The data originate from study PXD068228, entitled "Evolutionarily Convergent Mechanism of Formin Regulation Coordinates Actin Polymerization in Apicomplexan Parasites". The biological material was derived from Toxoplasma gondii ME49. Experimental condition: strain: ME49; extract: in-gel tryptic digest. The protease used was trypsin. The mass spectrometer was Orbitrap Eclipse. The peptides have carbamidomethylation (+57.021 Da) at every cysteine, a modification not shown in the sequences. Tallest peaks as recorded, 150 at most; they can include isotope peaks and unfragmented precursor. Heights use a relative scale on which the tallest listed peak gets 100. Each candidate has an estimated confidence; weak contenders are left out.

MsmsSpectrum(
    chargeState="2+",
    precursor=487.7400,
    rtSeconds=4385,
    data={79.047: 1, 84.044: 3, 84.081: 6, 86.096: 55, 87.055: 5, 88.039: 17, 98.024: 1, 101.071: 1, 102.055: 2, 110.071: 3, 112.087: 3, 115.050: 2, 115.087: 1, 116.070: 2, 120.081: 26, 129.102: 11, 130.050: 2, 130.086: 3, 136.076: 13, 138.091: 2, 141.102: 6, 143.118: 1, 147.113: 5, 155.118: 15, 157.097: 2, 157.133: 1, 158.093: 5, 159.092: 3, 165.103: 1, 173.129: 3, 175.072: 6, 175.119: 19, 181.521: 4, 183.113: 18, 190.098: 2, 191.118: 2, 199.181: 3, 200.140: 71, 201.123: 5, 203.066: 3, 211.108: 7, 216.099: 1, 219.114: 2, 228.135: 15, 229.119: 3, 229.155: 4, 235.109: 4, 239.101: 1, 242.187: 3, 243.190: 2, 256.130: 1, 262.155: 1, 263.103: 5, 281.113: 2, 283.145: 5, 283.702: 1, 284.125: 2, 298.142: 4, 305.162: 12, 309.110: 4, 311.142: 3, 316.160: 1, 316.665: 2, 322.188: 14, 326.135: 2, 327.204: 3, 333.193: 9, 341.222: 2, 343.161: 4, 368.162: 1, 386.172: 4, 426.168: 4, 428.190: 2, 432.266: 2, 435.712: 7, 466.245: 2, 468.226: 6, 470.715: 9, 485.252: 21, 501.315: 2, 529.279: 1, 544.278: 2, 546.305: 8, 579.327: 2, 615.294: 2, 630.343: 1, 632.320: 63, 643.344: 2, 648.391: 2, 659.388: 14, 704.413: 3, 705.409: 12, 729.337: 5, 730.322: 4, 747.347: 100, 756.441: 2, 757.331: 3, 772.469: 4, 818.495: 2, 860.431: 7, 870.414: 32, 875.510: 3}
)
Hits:
* NLDFYFR (prob. 99%)
Precursor mass error: -0.3 ppm; Bonds covered: 6 of 6; Taxon: Toxoplasma gondii; Measured neutral mass: 973.465 Da; Stretches of unproven order: none
Peak labels: 86.096 imm(L/I), 87.055 a1, 88.039 imm(D), 112.087 imm(R-NH3), 120.081 imm(F), 136.076 imm(Y), 158.093 y1-NH3, 175.119 y1, 200.140 a2, 201.123 int. LD-CO, 211.108 b2-NH3, 228.135 b2, 229.119 int. LD, 235.109 int. DF-CO, 263.103 int. DF, 283.145 int. FY-CO, 305.162 y2-NH3, 311.142 int. FY, 316.665 y4++, 322.188 y2, 326.135 b3-NH3, 343.161 b3, 426.168 int. DFY, 468.226 y3-NH3, 485.252 y3, 615.294 y4-NH3, 632.320 y4, 729.337 y5-H2O, 730.322 y5-NH3, 747.347 y5, 860.431 y6